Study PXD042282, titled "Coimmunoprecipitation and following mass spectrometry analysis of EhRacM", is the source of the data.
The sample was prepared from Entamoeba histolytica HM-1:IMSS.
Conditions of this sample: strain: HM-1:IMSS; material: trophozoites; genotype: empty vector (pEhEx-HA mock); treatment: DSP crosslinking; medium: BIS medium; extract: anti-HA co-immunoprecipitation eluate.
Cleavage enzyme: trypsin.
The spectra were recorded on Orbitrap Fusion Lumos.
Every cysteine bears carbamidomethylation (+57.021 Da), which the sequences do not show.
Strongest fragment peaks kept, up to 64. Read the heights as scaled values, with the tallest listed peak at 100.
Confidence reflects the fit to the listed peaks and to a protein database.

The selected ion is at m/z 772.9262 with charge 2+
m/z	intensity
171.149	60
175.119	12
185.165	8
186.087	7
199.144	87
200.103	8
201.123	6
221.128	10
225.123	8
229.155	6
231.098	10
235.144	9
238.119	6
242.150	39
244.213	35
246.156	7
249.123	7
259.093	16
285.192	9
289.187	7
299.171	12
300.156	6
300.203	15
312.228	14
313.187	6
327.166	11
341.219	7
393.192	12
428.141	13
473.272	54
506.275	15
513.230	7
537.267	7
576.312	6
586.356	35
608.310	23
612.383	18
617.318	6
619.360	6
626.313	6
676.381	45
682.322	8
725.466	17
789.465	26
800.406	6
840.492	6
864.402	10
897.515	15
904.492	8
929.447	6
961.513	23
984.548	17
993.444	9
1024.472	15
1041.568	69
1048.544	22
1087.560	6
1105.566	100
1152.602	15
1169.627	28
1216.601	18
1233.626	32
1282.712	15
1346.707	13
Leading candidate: VVIQGSGDIGLIM(ox)AR (0.99)
Calculated mass: 1543.8392 Da; Bond coverage: 13 of 14; Protein: NAD(FAD)-dependent dehydrogenase, putative (EHI_099700, C4M6H3); Location: 675-689; Taxon: Entamoeba histolytica; Observed mass: 1543.838 Da
Marked peaks: {"y1": 175.119, "y2": 246.156, "y3": 393.192, "y4": 506.275, "y5": 619.360, "y6": 676.381, "y7": 789.465, "y8": 904.492, "y9": 961.513, "y10": 1048.544, "y11": 1105.566, "y12": 1233.626, "y12²⁺": 617.318, "y13": 1346.707, "b2": 199.144, "b3": 312.228, "y6-CH4SO": 612.383, "y7-CH4SO": 725.466, "y8-CH4SO": 840.492, "y9-CH4SO": 897.515, "y10-CH4SO": 984.548, "y11-CH4SO": 1041.568, "y11-H2O": 1087.560, "y12-CH4SO": 1169.627, "y12-NH3": 1216.601, "y12-H2O²⁺": 608.310, "y13-CH4SO": 1282.712, "a2": 171.149, "int(QG)": 186.087, "int(IQ)": 242.150, "int(IQG)": 299.171, "int(VIQ)": 341.219}
Probable co-eluting peptide: AAGIQLEGWANAM(ox)AK (2+, m/z 773.89): b3 200.103, b4 313.187, y8 864.402, y9 993.444